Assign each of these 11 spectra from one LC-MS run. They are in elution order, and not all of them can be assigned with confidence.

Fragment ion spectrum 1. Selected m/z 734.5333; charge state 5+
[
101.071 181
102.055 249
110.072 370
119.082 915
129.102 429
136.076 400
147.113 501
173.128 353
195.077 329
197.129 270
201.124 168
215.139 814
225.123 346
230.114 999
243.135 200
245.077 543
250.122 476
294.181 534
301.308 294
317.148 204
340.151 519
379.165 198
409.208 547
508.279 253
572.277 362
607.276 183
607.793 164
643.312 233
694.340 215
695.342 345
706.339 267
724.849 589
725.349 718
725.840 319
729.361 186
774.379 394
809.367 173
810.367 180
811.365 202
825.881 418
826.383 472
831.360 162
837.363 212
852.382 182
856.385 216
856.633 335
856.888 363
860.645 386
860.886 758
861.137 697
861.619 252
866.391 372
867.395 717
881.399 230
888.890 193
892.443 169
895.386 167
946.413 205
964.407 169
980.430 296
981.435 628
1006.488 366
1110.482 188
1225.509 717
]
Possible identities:
  TQSIYDDKN[+0.9840]HRESNSNQCVYAAHNSVVIDECK (0.40)
  TQSIYDDKNHRESN[+0.9840]SNQCVYAAHNSVVIDECK (0.35)
  TQSIYDDKNHRESNSNQCVYAAHNSVVIDECK picked at isotope +1 (0.10)
Peak labels, taking the likeliest candidate: 230.114 (b2); 725.349 (y13²⁺ M+1); 981.435 (y18-H2O²⁺); 724.849 (y13²⁺); 147.113 (y1); 250.122 (y2); 826.383 (y15²⁺ M+1); 129.102 (y1-H2O); 825.881 (y15²⁺); 136.076 (imm Y); 774.379 (y14²⁺); 110.072 (imm H); 1006.488 (y9); 572.277 (y10²⁺); 706.339 (y6); 102.055 (imm E); 643.312 (y12²⁺); 881.399 (y16-NH3²⁺); 317.148 (b3); 379.165 (y3); 888.890 (b15²⁺); 607.276 (y5); 101.071 (imm Q); 892.443 (y8); 607.793 (y11²⁺)

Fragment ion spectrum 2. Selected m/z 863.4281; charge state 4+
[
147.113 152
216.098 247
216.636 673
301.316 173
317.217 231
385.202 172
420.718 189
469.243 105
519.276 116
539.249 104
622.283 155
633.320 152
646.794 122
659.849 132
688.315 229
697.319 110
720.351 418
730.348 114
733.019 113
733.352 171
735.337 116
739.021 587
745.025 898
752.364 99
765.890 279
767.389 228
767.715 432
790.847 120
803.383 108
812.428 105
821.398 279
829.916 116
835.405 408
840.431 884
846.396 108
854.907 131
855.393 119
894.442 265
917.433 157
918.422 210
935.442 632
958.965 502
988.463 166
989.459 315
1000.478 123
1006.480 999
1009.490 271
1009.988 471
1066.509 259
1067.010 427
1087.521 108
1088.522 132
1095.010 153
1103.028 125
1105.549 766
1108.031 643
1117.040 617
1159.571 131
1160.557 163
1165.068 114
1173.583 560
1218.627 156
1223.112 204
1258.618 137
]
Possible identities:
  AGRAGVEAGAPPGRAPDQEETNTLVANTSNSN[+0.9840]GLK (0.95)
PTMs: deamidation on N32
Calculated mass: 3449.6771 Da
Bond coverage: 20 of 34
Organism: Mus musculus
Peak labels: 1006.480 (y10); 745.025 (b23³⁺); 840.431 (b10); 1105.549 (y11); 1108.031 (b23-H2O²⁺); 935.442 (y9); 1117.040 (b23²⁺); 1173.583 (b24²⁺); 958.965 (b20²⁺); 1009.988 (b21²⁺ M+1); 1067.010 (y20²⁺); 720.351 (y7); 989.459 (y10-NH3); 765.890 (b17²⁺); 821.398 (y8); 1009.490 (b21²⁺); 894.442 (b19²⁺); 1066.509 (b22²⁺); 216.098 (internal TN); 317.217 (y3); 918.422 (y9-NH3); 1223.112 (b25²⁺); 420.718 (b10²⁺); 385.202 (b9²⁺); 988.463 (y10-H2O); 917.433 (y9-H2O); 1218.627 (y12); 147.113 (y1); 633.320 (y6); 1258.618 (b26²⁺); 1088.522 (y11-NH3); 659.849 (b15²⁺); 1000.478 (b21-H2O²⁺); 829.916 (b18²⁺); 519.276 (y5); 1165.068 (b24-NH3²⁺); 803.383 (y8-H2O); 1087.521 (y11-H2O); 469.243 (b11²⁺); 752.364 (b9-NH3)

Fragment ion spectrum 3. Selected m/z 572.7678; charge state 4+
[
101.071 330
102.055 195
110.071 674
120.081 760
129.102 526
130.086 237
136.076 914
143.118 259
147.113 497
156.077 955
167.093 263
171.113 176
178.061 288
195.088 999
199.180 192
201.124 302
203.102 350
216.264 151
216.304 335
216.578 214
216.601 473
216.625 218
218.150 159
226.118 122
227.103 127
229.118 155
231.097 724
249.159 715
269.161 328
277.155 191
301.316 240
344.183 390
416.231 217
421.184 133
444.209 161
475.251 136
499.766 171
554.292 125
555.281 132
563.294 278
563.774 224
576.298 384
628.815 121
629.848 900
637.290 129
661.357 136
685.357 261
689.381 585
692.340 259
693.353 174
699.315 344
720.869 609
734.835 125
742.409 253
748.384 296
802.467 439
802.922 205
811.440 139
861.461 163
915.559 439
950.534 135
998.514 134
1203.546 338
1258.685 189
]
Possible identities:
  GHPEFSTNRQQDAQEFFLH (0.99)
PTMs: none
Calculated mass: 2287.0406 Da
Bond coverage: 9 of 18
Organism: Mus musculus
Peak labels: 195.088 (b2); 156.077 (y1); 120.081 (imm F); 110.071 (imm H); 699.315 (b12²⁺); 101.071 (imm Q); 269.161 (y2); 563.294 (y4); 167.093 (a2); 692.340 (y5); 416.231 (y3); 102.055 (imm E); 421.184 (b4); 734.835 (b13²⁺)

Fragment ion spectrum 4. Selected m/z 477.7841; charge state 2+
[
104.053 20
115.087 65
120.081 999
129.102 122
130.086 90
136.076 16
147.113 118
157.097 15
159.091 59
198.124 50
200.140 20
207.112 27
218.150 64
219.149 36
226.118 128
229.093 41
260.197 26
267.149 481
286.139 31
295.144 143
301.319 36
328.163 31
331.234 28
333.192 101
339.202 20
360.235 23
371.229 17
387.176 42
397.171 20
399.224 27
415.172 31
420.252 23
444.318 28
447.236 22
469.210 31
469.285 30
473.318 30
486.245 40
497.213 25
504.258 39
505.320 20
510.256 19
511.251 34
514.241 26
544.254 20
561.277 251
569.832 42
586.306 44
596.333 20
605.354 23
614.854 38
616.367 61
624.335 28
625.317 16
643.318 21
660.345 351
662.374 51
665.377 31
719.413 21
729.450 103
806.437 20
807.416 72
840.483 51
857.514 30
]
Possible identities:
  PQLGDLLAK (0.99)
PTMs: none
Calculated mass: 953.5546 Da
Bond coverage: 7 of 8
Organism: Mus musculus
Peak labels: 226.118 (b2); 129.102 (y1-H2O); 147.113 (y1); 729.450 (y7); 130.086 (y1-NH3); 218.150 (y2); 616.367 (y6); 840.483 (y8-NH3); 198.124 (a2); 511.251 (b5); 857.514 (y8); 624.335 (b6); 444.318 (y4); 331.234 (y3); 420.252 (y8-H2O²⁺); 719.413 (b7-H2O); 200.140 (y2-H2O); 339.202 (b3)

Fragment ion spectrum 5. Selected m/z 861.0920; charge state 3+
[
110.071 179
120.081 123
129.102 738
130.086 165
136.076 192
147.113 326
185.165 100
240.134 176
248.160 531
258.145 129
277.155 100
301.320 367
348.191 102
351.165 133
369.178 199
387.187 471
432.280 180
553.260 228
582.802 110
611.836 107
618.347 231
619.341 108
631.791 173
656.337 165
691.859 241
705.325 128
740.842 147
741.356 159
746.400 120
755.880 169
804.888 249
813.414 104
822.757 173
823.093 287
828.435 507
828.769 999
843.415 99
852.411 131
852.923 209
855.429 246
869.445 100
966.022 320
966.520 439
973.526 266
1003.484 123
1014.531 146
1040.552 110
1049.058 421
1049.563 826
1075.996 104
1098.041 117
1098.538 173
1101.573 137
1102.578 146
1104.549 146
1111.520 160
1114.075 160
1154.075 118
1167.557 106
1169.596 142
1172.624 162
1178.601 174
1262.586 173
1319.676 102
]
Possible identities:
  KEEPS[+79.9663]PSRSALFAQLNQGEAITK (0.85)
  KEEPSPSRS[+79.9663]ALFAQLNQGEAITK (0.15)
PTMs: phosphorylation on S5
Calculated mass: 2580.2585 Da
Bond coverage: 12 of 22
Organism: Mus musculus
Peak labels, taking the likeliest candidate: 828.769 (prec-H3PO4³⁺ M+1); 1049.563 (y20-H3PO4²⁺ M+1); 129.102 (y1-H2O); 248.160 (y2); 828.435 (prec-H3PO4³⁺); 387.187 (b3); 966.520 (y18²⁺ M+1); 1049.058 (y20-H3PO4²⁺); 147.113 (y1); 966.022 (y18²⁺); 973.526 (y9); 855.429 (prec-NH3³⁺); 691.859 (b13-H3PO4²⁺); 618.347 (y6); 553.260 (b5-H3PO4); 369.178 (b3-H2O); 432.280 (y4); 240.134 (b2-H2O); 631.791 (b11²⁺); 1098.538 (y20²⁺ M+1); 1262.586 (b11); 755.880 (b14-H3PO4²⁺); 656.337 (b12-H3PO4²⁺); 130.086 (y1-NH3); 1172.624 (y11); 740.842 (b13²⁺); 1102.578 (y10 M+1); 1101.573 (y10); 852.411 (b15-H2O²⁺); 258.145 (b2); 705.325 (b12²⁺); 120.081 (imm F); 746.400 (y7); 1098.041 (y20²⁺); 582.802 (b11-H3PO4²⁺); 1167.557 (b21²⁺); 1319.676 (y12); 869.445 (b16-H3PO4²⁺); 843.415 (y8-NH3)

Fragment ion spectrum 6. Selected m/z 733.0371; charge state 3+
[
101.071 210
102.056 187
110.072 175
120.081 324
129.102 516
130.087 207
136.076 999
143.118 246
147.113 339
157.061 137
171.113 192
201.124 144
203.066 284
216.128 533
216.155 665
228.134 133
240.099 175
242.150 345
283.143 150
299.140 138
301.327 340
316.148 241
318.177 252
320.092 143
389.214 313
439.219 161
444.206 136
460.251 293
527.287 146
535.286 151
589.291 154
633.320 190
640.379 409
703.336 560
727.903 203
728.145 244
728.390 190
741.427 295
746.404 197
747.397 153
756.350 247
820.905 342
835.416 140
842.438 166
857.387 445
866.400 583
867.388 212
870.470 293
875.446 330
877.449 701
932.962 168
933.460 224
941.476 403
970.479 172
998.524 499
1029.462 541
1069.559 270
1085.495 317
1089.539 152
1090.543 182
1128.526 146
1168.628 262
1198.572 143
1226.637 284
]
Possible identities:
  SDLQLERINVYYNEAAGNK (0.99)
PTMs: none
Calculated mass: 2196.0811 Da
Bond coverage: 14 of 18
Organism: Mus musculus
Peak labels: 136.076 (imm Y); 877.449 (y15²⁺); 866.400 (y8); 703.336 (y7); 1029.462 (y9); 129.102 (y1-H2O); 941.476 (y16²⁺); 242.150 (internal LQ); 820.905 (y14²⁺); 147.113 (y1); 389.214 (y4); 460.251 (y5); 203.066 (b2); 1069.559 (b9); 1168.628 (b10); 318.177 (y3); 316.148 (b3); 933.460 (y16-NH3²⁺ M+1); 101.071 (imm Q); 130.087 (y1-NH3); 102.056 (imm E); 932.962 (y16-NH3²⁺); 842.438 (b7); 589.291 (y6); 535.286 (b9²⁺); 1128.526 (y10); 444.206 (b4); 228.134 (internal IN)

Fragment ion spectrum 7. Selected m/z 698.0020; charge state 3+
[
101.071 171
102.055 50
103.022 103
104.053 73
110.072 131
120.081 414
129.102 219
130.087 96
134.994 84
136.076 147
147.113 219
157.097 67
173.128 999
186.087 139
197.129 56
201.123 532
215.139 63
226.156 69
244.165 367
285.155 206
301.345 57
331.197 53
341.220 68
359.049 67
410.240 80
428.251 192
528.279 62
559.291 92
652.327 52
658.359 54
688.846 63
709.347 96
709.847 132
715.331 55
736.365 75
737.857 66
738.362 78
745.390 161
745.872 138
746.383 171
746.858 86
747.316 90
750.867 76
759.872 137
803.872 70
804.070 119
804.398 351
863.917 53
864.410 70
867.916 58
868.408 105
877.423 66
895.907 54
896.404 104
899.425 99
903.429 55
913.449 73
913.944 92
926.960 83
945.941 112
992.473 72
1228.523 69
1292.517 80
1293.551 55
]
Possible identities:
  TVVGQITVDMM[+15.9949]YGGMRGMK picked at isotope +2 (0.50)
  TVVGQITVDM[+15.9949]MYGGMRGMK picked at isotope +2 (0.30)
Peak labels, taking the likeliest candidate: 173.128 (a2); 201.123 (b2); 129.102 (y1-H2O); 147.113 (y1); 285.155 (internal VGQ); 101.071 (imm Q); 136.076 (imm Y); 896.404 (y16²⁺ M+1); 899.425 (y8); 130.087 (y1-NH3); 1292.517 (y11); 736.365 (y7); 104.053 (imm M); 1228.523 (y11-CH4SO); 895.907 (y16²⁺)

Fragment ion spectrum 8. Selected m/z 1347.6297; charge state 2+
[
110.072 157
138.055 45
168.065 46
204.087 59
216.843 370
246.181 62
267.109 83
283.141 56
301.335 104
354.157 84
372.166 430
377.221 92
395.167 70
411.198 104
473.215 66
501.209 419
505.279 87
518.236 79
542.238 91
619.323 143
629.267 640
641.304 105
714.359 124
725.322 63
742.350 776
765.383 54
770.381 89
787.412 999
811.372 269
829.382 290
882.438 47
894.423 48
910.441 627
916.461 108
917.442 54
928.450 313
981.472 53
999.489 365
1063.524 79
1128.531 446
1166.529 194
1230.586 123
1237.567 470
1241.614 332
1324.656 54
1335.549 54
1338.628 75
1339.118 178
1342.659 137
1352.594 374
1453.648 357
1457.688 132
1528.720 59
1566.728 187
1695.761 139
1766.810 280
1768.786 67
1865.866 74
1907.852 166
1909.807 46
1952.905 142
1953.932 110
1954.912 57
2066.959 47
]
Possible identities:
  AYHEQLSVAEITN[+0.9840]ACFEPANQMVK (0.99)
PTMs: deamidation on N13
Calculated mass: 2693.2465 Da
Bond coverage: 20 of 23
Peak labels: 787.412 (y7); 742.350 (b6); 629.267 (b5); 910.441 (b8-H2O); 1237.567 (y11); 1128.531 (b10); 372.166 (b3); 501.209 (b4); 1352.594 (y12); 999.489 (b9); 1453.648 (y13); 1241.614 (b11); 928.450 (b8); 829.382 (b7); 1766.810 (y16); 811.372 (b7-H2O); 1166.529 (y10); 1566.728 (y14); 1339.118 (prec-NH3²⁺); 1907.852 (b17); 110.072 (imm H); 619.323 (y5); 1952.905 (y18); 1695.761 (y15); 1342.659 (b12); 1457.688 (b13); 714.359 (a6); 1230.586 (y22²⁺); 916.461 (y8); 641.304 (internal PANQMV); 411.198 (internal PANQ); 377.221 (y3); 542.238 (internal PANQM); 770.381 (y7-NH3); 505.279 (y4); 354.157 (b3-H2O); 267.109 (internal HE); 1063.524 (y9); 1338.628 (prec-H2O²⁺); 1865.866 (y17); 395.167 (internal HEQ); 473.215 (a4); 725.322 (b6-NH3); 246.181 (y2); 1528.720 (b14); 283.141 (internal PAN); 1324.656 (b12-H2O); 981.472 (b9-H2O)

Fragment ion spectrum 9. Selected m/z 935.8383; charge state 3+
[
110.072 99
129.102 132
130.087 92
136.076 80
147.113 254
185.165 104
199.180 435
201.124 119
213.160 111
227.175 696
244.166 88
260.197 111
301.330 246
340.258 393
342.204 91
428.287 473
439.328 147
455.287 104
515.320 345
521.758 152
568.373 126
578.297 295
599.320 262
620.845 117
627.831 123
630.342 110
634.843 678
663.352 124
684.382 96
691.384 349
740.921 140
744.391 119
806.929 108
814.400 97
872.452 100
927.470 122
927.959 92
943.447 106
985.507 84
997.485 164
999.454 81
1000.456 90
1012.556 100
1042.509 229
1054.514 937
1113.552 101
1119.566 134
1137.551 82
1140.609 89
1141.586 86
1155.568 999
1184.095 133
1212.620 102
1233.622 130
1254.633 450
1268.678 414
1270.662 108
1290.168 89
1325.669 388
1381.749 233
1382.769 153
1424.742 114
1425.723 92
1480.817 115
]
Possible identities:
  LIIVEGCQRQGAIVAVTGD[-18.0106]GVNDSPALK (0.85)
PTMs: dehydration on D19
Calculated mass: 2804.4855 Da
Bond coverage: 20 of 27
Peak labels: 1155.568 (y12); 1054.514 (y11); 227.175 (b2); 634.843 (b12²⁺); 428.287 (y4); 1254.633 (y13); 199.180 (a2); 1268.678 (b12); 340.258 (b3); 1325.669 (y14); 691.384 (b13²⁺); 515.320 (y5); 578.297 (y12²⁺); 599.320 (b11²⁺); 147.113 (y1); 1381.749 (b13); 997.485 (y10); 439.328 (b4); 740.921 (b14²⁺); 1119.566 (y23²⁺); 1184.095 (y24²⁺); 129.102 (y1-H2O); 1233.622 (y25²⁺); 568.373 (b5); 627.831 (y13²⁺); 744.391 (y7); 201.124 (internal VT); 1480.817 (b14); 1424.742 (y15); 260.197 (y2); 213.160 (internal IV); 630.342 (y6); 185.165 (internal IV-CO); 455.287 (internal IIVE); 1012.556 (b9); 130.087 (y1-NH3); 342.204 (internal IVE); 1140.609 (b10); 1290.168 (y26²⁺); 1137.551 (y12-H2O)

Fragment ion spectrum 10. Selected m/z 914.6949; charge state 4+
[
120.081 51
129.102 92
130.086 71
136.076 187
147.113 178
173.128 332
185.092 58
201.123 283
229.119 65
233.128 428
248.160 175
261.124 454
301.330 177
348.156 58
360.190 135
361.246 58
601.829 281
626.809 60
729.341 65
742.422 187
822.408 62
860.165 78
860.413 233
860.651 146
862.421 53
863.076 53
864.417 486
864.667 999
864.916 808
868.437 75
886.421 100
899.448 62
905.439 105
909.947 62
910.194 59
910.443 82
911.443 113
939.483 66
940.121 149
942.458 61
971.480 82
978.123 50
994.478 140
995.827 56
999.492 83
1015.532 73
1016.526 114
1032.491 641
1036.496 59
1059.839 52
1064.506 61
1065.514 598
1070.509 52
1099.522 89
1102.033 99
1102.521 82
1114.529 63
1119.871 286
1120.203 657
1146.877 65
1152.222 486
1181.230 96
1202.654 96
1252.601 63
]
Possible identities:
  LSPYVNYSFRVMAENSIGRSMPSEASEQYLTK picked at isotope +1 (0.95)
PTMs: none
Calculated mass: 3653.7494 Da
Bond coverage: 17 of 31
Organism: Mus musculus
Peak labels: 864.667 (y30⁴⁺ M+1); 864.916 (y30⁴⁺ M+2); 1120.203 (y29³⁺ M+1); 1032.491 (y27³⁺); 1065.514 (y28³⁺); 864.417 (y30⁴⁺); 1152.222 (y30³⁺); 173.128 (a2); 1119.871 (y29³⁺); 201.123 (b2); 136.076 (imm Y); 147.113 (y1); 248.160 (y2); 940.121 (y25³⁺); 994.478 (y26³⁺); 360.190 (internal PYV); 886.421 (b15²⁺); 1181.230 (y31³⁺); 129.102 (y1-H2O); 1099.522 (y20²⁺); 999.492 (y18²⁺); 910.443 (prec-NH3⁴⁺ M+1); 868.437 (y7); 130.086 (y1-NH3); 939.483 (y8); 1252.601 (y11); 909.947 (prec-H2O⁴⁺); 942.458 (y17²⁺); 626.809 (y11²⁺); 910.194 (prec-NH3⁴⁺); 348.156 (internal SPY); 361.246 (y3); 863.076 (b23³⁺); 120.081 (imm F)

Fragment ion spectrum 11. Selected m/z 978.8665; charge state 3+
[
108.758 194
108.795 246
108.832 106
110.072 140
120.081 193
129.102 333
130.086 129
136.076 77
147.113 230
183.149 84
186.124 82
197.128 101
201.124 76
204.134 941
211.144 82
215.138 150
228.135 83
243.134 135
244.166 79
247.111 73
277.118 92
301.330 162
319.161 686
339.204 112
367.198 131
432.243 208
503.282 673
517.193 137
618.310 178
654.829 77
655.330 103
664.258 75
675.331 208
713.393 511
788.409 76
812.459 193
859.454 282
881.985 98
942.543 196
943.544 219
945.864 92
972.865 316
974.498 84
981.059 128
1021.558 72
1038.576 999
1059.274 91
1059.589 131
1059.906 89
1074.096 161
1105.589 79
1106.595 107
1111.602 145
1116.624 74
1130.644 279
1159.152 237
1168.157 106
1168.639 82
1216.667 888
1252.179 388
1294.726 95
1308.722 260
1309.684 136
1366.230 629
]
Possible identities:
  RTGAIVDVPVGEELLGRVVDALGN[+0.9840]AIDGK (0.90)
PTMs: deamidation on N24
Calculated mass: 2933.5822 Da
Bond coverage: 13 of 28
Organism: Mus musculus
Peak labels: 1038.576 (b20²⁺); 204.134 (y2); 1216.667 (b24²⁺); 319.161 (y3); 503.282 (y5); 1366.230 (b27²⁺); 713.393 (b7); 1252.179 (b25²⁺); 129.102 (y1-H2O); 972.865 (prec-H2O³⁺); 859.454 (y9); 1130.644 (b22²⁺); 1308.722 (b26²⁺); 1159.152 (b23²⁺); 147.113 (y1); 432.243 (y4); 675.331 (y7); 812.459 (b8); 618.310 (y6); 1074.096 (b21²⁺); 215.138 (internal EL-CO); 1111.602 (y22²⁺); 243.134 (internal EL); 130.086 (y1-NH3); 981.059 (b19²⁺); 197.128 (internal VP); 881.985 (b17²⁺); 186.124 (y2-H2O); 788.409 (y8)

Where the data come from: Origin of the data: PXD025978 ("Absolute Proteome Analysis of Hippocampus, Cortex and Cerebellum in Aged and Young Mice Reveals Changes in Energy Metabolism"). The sample comes from Mus musculus. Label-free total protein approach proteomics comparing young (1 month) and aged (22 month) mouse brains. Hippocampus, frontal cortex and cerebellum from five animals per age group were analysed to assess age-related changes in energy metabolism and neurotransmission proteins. Recorded for this sample: strain: C57BL/10J; extract: SDS lysate, MED FASP LysC and trypsin digest. Enzymatic digestion was performed using trypsin. Mass spectrometer Q Exactive HF, fragmentation HCD.